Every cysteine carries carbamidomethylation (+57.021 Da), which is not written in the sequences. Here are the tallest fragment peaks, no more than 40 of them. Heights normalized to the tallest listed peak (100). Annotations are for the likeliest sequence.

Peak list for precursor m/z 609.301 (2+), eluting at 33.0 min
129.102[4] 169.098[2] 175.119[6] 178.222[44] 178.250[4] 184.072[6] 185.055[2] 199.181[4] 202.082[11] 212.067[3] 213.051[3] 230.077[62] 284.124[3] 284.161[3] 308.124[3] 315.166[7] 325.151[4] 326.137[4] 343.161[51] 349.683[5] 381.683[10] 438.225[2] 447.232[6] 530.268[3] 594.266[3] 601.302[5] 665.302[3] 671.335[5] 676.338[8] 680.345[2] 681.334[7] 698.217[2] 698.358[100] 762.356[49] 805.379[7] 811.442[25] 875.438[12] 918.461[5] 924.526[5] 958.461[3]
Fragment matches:
internal-PA 169.10
y1+ 175.12
a2+ 202.08
b2-H2O+ 212.07
b2-NH3+ 213.05
b2+ 230.08
a3+ 315.17
b3-H2O+ 325.15
b3-NH3+ 326.14
b3+ 343.16
y7-CH4SO++ 349.68
y7++ 381.68
y8++ 438.23
y4+ 447.23
y5-CH4SO+ 530.27
y5+ 594.27
y6-CH4SO+ 601.30
y6+ 665.30
y7-CH4SO+ 698.36
y7+ 762.36
y8-CH4SO+ 811.44
y8+ 875.44
y9-CH4SO+ 924.53
Peptide candidates:
1) NDILPAM[Oxidation]ASNR | 0.99
Modified residues: oxidation on M7 | Formula: C49H84N16O18S | Calculated mass: 1216.5870 Da | Cleavages seen: 7 of 10 | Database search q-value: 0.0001 | Observed mass: 1216.587 Da | Order not shown by the fragments: N1-D2, A8-N10

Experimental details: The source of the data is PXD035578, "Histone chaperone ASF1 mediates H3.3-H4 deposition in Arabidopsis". Species: Arabidopsis thaliana. Co-immunoprecipitation of epitope-tagged ASF1 from young inflorescences; urea digestion with Lys-C and trypsin; C18 desalting; 140 min nano-LC gradient on an in-house ReproSil C18 column; Orbitrap Fusion/Lumos MS/MS. Experimental condition: strain: Col-0; method: IP-MS, 140 min gradient, Orbitrap. Protease used: trypsin. Frag. method: HCD.